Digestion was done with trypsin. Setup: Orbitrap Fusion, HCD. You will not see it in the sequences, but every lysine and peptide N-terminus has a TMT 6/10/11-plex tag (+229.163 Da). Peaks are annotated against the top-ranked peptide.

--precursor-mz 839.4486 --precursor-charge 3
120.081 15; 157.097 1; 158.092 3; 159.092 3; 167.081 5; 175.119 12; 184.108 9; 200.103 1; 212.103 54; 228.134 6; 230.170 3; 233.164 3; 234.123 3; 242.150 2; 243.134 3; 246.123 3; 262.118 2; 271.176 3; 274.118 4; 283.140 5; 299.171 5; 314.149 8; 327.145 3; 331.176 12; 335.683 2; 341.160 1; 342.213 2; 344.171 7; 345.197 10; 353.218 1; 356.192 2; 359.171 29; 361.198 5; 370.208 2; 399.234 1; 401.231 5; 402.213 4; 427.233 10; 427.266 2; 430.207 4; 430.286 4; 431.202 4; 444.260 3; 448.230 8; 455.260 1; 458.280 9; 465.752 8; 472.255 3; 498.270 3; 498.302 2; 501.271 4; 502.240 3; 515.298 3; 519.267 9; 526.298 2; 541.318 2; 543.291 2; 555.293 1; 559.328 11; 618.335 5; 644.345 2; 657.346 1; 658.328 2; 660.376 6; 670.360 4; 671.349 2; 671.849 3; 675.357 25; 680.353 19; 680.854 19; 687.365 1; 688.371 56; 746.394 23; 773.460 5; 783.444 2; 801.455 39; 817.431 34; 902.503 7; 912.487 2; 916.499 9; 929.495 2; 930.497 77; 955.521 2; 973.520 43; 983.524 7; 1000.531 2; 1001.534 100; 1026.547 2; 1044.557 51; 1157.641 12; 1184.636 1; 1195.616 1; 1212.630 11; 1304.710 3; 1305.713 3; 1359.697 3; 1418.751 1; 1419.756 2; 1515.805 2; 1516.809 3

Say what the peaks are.
120.081 immonium F
157.097 int(GV)
158.092 y1-NH3
159.092 immonium W
175.119 y1
184.108 int(PN-CO)
200.103 int(AAG)
212.103 int(PN)
228.134 int(AGV)
230.170 cleaved tag
234.123 int(NF-CO)
242.150 int(IAG)
243.134 int(EL)
246.123 int(SW-CO)
262.118 int(NF)
274.118 int(SW)
283.140 int(APN)
299.171 int(AGVA)
344.171 y2-NH3
345.197 b1
359.171 int(PNF)
361.198 y2
430.207 int(APNF)
430.286 a2
431.202 y3-NH3
448.230 y3
458.280 b2
472.255 int(PNFI)
502.240 y4-NH3
519.267 y4
541.318 b3-H2O
543.291 int(PNFIA)
559.328 b3
618.335 y5
644.345 y13-NH3++
657.346 y6-H2O
658.328 y6-NH3
660.376 a4
670.360 b4-H2O
675.357 y6
688.371 b4
746.394 y7
773.460 a5
783.444 b5-H2O
801.455 b5
817.431 y8
902.503 a6
912.487 b6-H2O
916.499 y9
930.497 b6
973.520 y10
983.524 b7-H2O
1001.534 b7
1026.547 y11-H2O
1044.557 y11
1157.641 y12
1184.636 a9
1212.630 b9
1304.710 y13
1305.713 y13 isotope
1359.697 b10
1418.751 y14
1419.756 y14 isotope
1515.805 y15
1516.809 y15 isotope

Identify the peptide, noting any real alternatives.
#1 DITELEAPNFIAGVAAGVASWR (confidence 99%)

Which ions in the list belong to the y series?
y1, y2, y3, y4, y5, y6, y7, y8, y9, y10, y11, y12, y13, y14 and y15.

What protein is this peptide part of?
Proteasome assembly chaperone 1 (PSMG1, Q9VNI4), residues 160 to 181.

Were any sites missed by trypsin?
Missed sites: 0.

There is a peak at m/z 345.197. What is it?
m/z 345.197 corresponds to b1, i.e. the first residue (D), charge 1+.